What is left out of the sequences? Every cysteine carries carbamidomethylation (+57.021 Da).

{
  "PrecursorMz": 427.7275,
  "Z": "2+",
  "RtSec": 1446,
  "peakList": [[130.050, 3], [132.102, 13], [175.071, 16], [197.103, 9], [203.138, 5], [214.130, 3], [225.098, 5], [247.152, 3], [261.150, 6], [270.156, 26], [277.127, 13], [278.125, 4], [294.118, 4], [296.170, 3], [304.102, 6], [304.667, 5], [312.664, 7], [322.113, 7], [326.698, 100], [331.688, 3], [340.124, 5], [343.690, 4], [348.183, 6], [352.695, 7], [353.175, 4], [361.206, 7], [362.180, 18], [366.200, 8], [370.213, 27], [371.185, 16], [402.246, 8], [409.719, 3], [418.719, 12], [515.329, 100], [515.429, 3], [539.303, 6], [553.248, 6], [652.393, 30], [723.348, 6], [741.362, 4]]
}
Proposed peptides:
1. DSHGRVAI: 99%
Elemental formula: C35H59N13O12; Calculated mass: 853.4406 Da; Mass error: -0.2 ppm; Intensity explained: 74%; Backbone bonds with an ion: 6 of 7; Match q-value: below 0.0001; Protein match: Integrin alpha-IIb (ITGA2B, P08514); Location: 59-66; Taxon: Homo sapiens; Specificity: one end was not made by the enzyme; Residues the ladder does not order: G4-R5
Peak identities: 132.102 = y1, 175.071 = a2, 197.103 = SH-CO internal, 203.138 = y2, 214.130 = GR internal, 225.098 = SH internal, 277.127 = b5(2+), 322.113 = b3-H2O, 326.698 = y6(2+), 340.124 = b3, 353.175 = b7-H2O(2+), 361.206 = y7-H2O(2+), 362.180 = b7(2+), 370.213 = y7(2+), 418.719 = parent-H2O(2+), 515.329 = y5, 553.248 = b5, 652.393 = y6, 723.348 = b7

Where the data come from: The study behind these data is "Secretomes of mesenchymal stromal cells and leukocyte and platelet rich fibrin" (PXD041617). In terms of species, the sample is from Homo sapiens. Recorded for this sample: material: L-PRF conditioned medium; extract: conditioned medium, 3 kDa ultrafiltration. The digestion used trypsin. For these measurements the instrument was LTQ Orbitrap Elite and fragmentation was done by HCD.